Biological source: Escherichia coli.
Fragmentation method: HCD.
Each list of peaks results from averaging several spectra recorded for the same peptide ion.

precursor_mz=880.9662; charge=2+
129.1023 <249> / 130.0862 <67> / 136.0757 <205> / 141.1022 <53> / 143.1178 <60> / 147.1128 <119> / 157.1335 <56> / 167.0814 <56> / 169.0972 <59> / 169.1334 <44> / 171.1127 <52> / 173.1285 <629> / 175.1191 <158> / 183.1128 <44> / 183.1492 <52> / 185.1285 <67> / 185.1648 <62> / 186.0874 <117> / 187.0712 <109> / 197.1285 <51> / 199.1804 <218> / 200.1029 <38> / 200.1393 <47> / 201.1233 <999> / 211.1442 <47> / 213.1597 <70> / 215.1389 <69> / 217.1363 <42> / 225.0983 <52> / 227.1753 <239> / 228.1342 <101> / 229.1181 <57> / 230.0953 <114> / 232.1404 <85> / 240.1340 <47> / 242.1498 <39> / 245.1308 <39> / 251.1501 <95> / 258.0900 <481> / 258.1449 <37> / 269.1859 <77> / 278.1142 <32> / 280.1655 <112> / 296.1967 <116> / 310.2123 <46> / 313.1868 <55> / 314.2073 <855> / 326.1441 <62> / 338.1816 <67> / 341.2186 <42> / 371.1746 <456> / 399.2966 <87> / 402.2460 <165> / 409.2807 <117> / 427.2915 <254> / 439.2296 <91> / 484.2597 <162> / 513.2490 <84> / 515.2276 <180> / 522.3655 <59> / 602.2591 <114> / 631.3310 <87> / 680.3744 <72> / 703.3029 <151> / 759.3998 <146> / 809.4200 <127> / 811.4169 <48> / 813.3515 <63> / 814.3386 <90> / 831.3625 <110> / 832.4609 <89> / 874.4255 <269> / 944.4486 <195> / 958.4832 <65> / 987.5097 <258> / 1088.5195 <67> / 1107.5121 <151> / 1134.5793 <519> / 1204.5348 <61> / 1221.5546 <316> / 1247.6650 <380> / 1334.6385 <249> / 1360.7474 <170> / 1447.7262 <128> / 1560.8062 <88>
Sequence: TVLLLNYLQTSHLMD
Chance of being right: 0.99
PTMs: none
Calculated monoisotopic mass: 1759.9179 Da
Share of listed intensity explained: 53%
Source protein: GDP-mannose pyrophosphatase (nudK, P37128)
Protein positions: 177-191
Assigned peaks:
imm. Y	136.0757
a2	173.1285
b2-H2O	183.1128
VL-CO internal	185.1648
LL-CO internal	199.1804
LN-CO internal	200.1393
b2	201.1233
VL internal	213.1597
LM-CO internal	217.1363
SH internal	225.0983
LL internal	227.1753
LN internal	228.1342
LQ internal	242.1498
LM internal	245.1308
HL internal	251.1501
NY internal	278.1142
b3-H2O	296.1967
b3	314.2073
TSH internal	326.1441
SHL internal	338.1816
LLN internal	341.2186
a4	399.2966
b4-H2O	409.2807
b4	427.2915
TSHL internal	439.2296
y4	515.2276
b5-H2O	522.3655
y5	602.2591
y6	703.3029
y7-H2O	813.3515
y7-NH3	814.3386
y7	831.3625
y8	944.4486
y9	1107.5121
y10-NH3	1204.5348
y10	1221.5546
y11	1334.6385
y12	1447.7262
y13	1560.8062